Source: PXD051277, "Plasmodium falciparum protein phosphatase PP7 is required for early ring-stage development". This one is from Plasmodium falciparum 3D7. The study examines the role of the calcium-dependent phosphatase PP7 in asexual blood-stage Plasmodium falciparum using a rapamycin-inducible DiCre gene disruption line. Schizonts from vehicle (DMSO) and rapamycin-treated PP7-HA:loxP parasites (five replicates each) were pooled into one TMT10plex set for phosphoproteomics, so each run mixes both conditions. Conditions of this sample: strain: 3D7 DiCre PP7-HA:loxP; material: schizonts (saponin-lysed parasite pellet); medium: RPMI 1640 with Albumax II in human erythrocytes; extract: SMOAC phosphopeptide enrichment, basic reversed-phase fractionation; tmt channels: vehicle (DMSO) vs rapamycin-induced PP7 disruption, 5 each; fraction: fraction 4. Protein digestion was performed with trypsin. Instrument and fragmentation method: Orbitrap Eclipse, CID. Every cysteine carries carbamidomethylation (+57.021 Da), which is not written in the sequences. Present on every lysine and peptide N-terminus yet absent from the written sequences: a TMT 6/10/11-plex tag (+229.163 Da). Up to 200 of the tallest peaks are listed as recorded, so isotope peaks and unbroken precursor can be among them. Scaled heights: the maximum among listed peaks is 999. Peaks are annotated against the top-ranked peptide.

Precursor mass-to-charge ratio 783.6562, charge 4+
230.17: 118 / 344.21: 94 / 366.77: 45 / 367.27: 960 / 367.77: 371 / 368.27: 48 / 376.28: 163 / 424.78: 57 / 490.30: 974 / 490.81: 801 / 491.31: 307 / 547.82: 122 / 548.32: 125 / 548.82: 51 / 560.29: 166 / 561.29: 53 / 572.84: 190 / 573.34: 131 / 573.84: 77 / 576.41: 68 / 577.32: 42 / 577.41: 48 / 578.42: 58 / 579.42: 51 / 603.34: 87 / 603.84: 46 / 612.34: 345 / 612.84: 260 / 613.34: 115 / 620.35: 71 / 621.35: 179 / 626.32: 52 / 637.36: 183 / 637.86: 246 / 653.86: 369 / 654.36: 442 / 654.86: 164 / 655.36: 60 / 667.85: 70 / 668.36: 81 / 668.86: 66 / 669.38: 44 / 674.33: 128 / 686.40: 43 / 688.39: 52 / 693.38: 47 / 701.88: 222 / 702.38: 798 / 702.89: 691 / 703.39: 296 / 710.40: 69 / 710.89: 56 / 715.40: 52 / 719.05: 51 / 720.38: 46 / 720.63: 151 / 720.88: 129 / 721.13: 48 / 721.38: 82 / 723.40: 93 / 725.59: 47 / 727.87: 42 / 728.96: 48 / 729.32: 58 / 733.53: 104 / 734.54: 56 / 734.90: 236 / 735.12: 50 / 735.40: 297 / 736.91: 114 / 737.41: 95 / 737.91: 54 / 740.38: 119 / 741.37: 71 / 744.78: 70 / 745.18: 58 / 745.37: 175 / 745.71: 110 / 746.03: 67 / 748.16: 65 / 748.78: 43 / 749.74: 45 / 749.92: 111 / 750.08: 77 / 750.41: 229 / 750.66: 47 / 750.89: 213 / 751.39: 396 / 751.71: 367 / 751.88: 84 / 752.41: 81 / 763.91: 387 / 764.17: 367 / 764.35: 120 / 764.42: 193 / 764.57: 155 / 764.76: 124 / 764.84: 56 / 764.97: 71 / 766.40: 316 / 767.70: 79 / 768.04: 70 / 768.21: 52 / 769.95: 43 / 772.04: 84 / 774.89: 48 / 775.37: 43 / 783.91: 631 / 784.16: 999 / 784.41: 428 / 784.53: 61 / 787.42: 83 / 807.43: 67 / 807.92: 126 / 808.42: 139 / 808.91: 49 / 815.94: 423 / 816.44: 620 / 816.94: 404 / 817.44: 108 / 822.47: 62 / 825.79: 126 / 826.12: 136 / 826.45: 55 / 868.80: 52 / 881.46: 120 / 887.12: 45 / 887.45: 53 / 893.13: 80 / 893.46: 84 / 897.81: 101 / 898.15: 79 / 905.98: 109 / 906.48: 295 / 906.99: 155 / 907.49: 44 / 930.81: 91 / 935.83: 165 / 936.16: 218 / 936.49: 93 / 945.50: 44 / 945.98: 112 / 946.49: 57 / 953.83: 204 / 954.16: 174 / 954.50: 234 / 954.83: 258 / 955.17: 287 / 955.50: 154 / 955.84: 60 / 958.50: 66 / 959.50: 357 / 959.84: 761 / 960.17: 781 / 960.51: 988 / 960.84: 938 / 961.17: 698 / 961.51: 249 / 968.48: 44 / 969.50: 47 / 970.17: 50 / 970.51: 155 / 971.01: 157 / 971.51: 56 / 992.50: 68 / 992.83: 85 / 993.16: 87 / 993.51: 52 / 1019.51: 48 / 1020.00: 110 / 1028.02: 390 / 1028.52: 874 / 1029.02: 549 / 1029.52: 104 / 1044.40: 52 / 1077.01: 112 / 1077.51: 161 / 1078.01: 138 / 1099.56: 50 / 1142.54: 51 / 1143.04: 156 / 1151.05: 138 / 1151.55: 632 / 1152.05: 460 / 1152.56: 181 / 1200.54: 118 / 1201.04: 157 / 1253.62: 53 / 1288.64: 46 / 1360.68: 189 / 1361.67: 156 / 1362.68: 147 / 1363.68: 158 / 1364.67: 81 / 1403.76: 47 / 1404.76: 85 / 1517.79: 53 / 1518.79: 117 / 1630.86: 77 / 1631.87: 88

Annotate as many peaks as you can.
{"230.17": "whole tag", "344.21": "b1", "367.27": "y2++", "367.77": "y2++ iso1", "368.27": "y2++ iso2", "376.28": "y1", "424.78": "y3++", "490.30": "y4++", "490.81": "y4++ iso1", "491.31": "y4++ iso2", "547.82": "y5++", "548.32": "y5++ iso1", "548.82": "y5++ iso2", "560.29": "b3", "561.29": "b3 iso1", "572.84": "b6++", "573.34": "b6++ iso1", "573.84": "b6++ iso2", "603.34": "y6-H2O++", "603.84": "y6-H2O++ iso1", "612.34": "y6++", "612.84": "y6++ iso1", "613.34": "y6++ iso2", "637.36": "b7++", "637.86": "b7++ iso1", "653.86": "y7-H3PO4++", "654.36": "y7-H3PO4++ iso1", "654.86": "y7-H3PO4++ iso2", "655.36": "y7-H3PO4++ iso3", "674.33": "b4", "693.38": "b8-NH3++", "701.88": "b8++", "702.38": "y8-H3PO4++", "702.89": "y8-H3PO4++ iso1", "703.39": "y8-H3PO4++ iso2", "733.53": "y2", "734.54": "y2 iso1", "750.89": "b9-NH3++", "787.42": "b5", "807.43": "b10-NH3++", "807.92": "y9++", "808.42": "y9++ iso1", "808.91": "y9++ iso2", "815.94": "b10++", "816.44": "y10-H3PO4++", "816.94": "y10-H3PO4++ iso1", "817.44": "y10-H3PO4++ iso2", "905.98": "b12-H3PO4++", "970.51": "b13-H3PO4++", "971.01": "b13-H3PO4++ iso1", "971.51": "b13-H3PO4++ iso2", "1028.02": "b14-H3PO4++", "1028.52": "b14-H3PO4++ iso1", "1029.02": "b14-H3PO4++ iso2", "1029.52": "b14-H3PO4++ iso3", "1077.01": "b14++", "1077.51": "b14++ iso1", "1078.01": "b14++ iso2", "1151.05": "b16-H3PO4++", "1403.76": "y8-H3PO4", "1517.79": "b9", "1630.86": "b10", "1631.87": "y10-H3PO4"}

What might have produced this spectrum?
NSENIKEEDIPT(ph)EDMDKK - secure, 99%